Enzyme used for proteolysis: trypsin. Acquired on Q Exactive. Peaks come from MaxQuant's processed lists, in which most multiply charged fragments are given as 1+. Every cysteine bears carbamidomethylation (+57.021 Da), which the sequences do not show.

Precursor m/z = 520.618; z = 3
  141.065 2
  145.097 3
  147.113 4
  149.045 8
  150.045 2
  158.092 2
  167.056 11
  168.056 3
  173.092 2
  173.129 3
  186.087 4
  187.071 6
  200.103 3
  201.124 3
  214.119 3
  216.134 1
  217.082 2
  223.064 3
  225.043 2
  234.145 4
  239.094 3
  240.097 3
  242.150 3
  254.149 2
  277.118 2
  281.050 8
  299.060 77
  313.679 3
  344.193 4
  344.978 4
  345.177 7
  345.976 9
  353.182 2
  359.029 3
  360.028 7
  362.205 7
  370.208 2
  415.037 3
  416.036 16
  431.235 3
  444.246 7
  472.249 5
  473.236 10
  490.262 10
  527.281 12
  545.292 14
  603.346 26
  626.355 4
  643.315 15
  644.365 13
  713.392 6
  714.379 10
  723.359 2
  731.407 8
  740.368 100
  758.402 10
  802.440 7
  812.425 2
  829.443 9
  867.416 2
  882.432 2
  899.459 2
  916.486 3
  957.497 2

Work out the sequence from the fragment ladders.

A precursor at m/z 520.618 with charge 3+ means a neutral mass of 1558.832 Da.

y series, C-terminal end first, starting from the mass of water plus a proton (19.018):
y1 147.113: +128.095 = K
y2 234.145: +87.032 = S
y3 362.205: +128.060 = Q
y4 490.262: +128.057 = Q
y5 603.346: +113.084 = L/I
y6 731.407: +128.061 = Q
y7 802.440: +71.033 = A
y8 916.486: +114.046 = N
Whole peptide (MH+) minus the last y ion: 643.35 = an open gap

b ions read from the N-terminal end; the starting point is a proton (1.007):
b2 216.134: +215.127 = perhaps K + S (order unknown)
b3 345.177: +129.043 = E
b4 444.246: +99.069 = V
b5 545.292: +101.046 = T
b6 644.365: +99.073 = V
b7 758.402: +114.037 = N
b8 829.443: +71.041 = A
b9 957.497: +128.054 = Q

What the steps support is [gap 215.127]EVTVNAQLQQSK; they leave the rest open. Read L as L or I.

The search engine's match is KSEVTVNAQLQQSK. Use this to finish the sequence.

215.127 Da is KS, whose residues add up to 215.127.
Total: 1558.831 Da calculated, 1558.832 Da from the precursor.

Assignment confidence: 99%
Interpreted peaks:
y(1) 147.11
b(3)²⁺ 173.09
b(2) 216.13
y(2) 234.15
b(6)-H2O²⁺ 313.68
y(3)-H2O 344.19
b(3) 345.18
y(3) 362.21
internal QLQ 370.21
b(4) 444.25
y(4)-H2O 472.25
y(4)-NH3 473.24
y(4) 490.26
b(5)-H2O 527.28
b(5) 545.29
y(5) 603.35
b(6)-H2O 626.36
b(6) 644.37
y(6)-H2O 713.39
y(6)-NH3 714.38
y(6) 731.41
b(7) 758.40
y(7) 802.44
b(8)-NH3 812.43
b(8) 829.44
y(8)-NH3 899.46
y(8) 916.49
b(9) 957.50